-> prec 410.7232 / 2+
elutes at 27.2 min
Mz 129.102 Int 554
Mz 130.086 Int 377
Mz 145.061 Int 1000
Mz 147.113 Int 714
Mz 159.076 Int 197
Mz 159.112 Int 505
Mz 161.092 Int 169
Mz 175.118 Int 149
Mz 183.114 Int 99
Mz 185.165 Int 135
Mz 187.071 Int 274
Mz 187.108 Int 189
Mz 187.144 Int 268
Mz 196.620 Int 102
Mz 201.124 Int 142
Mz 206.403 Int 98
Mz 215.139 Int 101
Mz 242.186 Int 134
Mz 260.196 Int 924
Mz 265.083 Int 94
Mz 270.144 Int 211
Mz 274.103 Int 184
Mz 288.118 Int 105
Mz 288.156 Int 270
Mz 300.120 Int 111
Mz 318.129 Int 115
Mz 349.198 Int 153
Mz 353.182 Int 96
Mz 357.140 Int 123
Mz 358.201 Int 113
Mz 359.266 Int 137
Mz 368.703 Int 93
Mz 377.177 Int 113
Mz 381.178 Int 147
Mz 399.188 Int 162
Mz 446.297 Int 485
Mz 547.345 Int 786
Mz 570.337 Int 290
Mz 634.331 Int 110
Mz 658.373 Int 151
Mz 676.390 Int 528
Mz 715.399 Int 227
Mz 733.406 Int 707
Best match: SGETSVLK
ID confidence: secure
Modifications: none | Theoretical neutral mass: 819.4338 Da | Mass error: -2.4 ppm | Backbone bonds with an ion: 7 of 7 | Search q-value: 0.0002 | Order not shown by the fragments: none
Explained peaks: 147.113 = y1, 260.196 = y2, 359.266 = y3, 446.297 = y4, 547.345 = y5, 676.390 = y6, 733.406 = y7, 145.061 = b2, 274.103 = b3, 129.102 = y1-H2O, 130.086 = y1-NH3, 242.186 = y2-H2O, 215.139 = y4-NH3^2, 658.373 = y6-H2O, 715.399 = y7-H2O, 358.201 = y7-H2O^2, 357.140 = b4-H2O, 159.076 = int. GE-CO, 159.112 = int. SV-CO, 187.071 = int. GE, 187.108 = int. SV, 270.144 = int. TSV-H2O, 288.118 = int. GET, 288.156 = int. TSV, 300.120 = int. ETS-H2O, 318.129 = int. ETS

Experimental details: Taxonomy: Marchantia polymorpha. The protease here was trypsin. Acquired on Orbitrap Exploris 480 with HCD.